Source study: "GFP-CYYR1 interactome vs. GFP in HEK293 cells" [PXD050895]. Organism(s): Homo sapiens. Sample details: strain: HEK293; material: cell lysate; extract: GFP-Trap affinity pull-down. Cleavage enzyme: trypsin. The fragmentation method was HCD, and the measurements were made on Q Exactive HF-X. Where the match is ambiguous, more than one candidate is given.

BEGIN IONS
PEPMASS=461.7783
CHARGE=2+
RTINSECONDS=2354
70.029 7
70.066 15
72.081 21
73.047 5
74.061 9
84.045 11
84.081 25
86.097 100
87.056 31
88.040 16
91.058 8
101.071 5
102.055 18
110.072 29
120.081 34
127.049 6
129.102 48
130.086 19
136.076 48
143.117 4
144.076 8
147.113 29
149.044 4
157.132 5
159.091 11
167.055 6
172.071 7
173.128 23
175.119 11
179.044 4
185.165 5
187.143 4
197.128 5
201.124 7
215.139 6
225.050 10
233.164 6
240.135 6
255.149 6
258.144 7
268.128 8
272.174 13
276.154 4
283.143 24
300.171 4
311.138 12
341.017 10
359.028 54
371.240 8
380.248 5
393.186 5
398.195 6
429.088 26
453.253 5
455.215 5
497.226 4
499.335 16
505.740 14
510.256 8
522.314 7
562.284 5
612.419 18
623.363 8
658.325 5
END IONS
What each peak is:
mz,ion
175.119,y1 +R
272.174,y2 +P
371.240,y3 +V
499.335,y4 +K
612.419,y5 +I
380.248,y6++ +F
311.138,b2 +YF
283.143,a2
70.066,immonium P
72.081,immonium V
84.081,immonium K-NH3
86.097,immonium L/I
120.081,immonium F
136.076,immonium Y
Candidate peptides:
1) YFIKVPR	99%
PTMs: none
Precursor mass error: -1.7 ppm
Precursor neutral mass: 921.542 Da
Stretches of unproven order: none